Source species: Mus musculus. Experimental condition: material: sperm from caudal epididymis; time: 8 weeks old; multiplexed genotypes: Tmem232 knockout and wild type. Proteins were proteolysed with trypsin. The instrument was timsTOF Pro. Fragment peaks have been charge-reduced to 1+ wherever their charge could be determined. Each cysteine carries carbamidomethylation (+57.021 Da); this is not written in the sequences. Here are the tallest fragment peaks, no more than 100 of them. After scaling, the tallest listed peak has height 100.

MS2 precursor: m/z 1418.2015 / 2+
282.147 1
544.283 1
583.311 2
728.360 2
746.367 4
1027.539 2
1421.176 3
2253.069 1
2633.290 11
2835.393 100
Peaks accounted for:
y22+	2253.07
y26+	2633.29
b6+	583.31
b7+ +Y	746.37
b10+ +PLA	1027.54
b3-H2O+	282.15
b7-H2O+	728.36
Best hit: TTPPSVYPLAPGCGDTTGSSVTLGCLVK (low)
Observed mass: 2834.388 Da